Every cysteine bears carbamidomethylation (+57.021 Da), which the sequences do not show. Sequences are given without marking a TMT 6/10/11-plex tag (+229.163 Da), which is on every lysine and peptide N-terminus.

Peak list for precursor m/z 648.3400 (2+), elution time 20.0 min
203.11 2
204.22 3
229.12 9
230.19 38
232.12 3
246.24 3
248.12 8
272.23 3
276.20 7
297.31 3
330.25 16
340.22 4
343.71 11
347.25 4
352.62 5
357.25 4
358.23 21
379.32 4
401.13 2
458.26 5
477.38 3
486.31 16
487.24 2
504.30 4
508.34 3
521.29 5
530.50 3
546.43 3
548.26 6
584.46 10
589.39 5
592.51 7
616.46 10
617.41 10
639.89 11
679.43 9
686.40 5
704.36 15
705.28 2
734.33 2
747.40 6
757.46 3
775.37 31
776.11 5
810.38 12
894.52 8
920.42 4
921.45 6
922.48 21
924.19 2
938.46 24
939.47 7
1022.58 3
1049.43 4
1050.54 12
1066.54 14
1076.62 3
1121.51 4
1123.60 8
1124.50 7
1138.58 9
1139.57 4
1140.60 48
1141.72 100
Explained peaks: {"y2 +AR": 246.24, "y4 +FQ": 521.29, "y6 +SA": 679.43, "y6++": 340.22, "y7 +M": 810.38, "y8 +Q": 938.46, "b1 +Q": 358.23, "b2 +Q": 486.31, "b4 +MS": 704.36, "b5 +A": 775.37, "b6 +F": 922.48, "b7 +Q": 1050.54, "b8 +A": 1121.51, "y2-NH3": 229.12, "y3-NH3": 357.25, "y4-NH3": 504.30, "y8-H2O": 920.42, "y8-NH3": 921.45, "b4-H2O": 686.40, "b5-H2O": 757.46, "a1": 330.25, "a2": 458.26, "a3": 589.39, "a5": 747.40, "a6": 894.52, "a7": 1022.58, "b2 iso1": 487.24, "b4 iso1": 705.28, "y8 iso1": 939.47}
Putative peptide: QQMSAFQAR (prob. 99%)
Mods: only the fixed ones | Elemental formula: C52[13C]4H91N16[15N]O16S | Theoretical neutral mass: 1294.6655 Da | Mass error: -0.0 ppm | Intensity explained: 42% | Backbone bonds with an ion: 8 of 8 | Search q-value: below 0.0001 | Residues whose order the peaks leave open: none

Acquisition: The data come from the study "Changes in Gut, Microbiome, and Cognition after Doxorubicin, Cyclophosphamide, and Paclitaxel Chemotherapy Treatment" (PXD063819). Sample species: Mus musculus. Protease for the digest: trypsin. Instrument for these spectra: Orbitrap Eclipse. Fragment masses are of low resolution, good to about 0.5 m/z.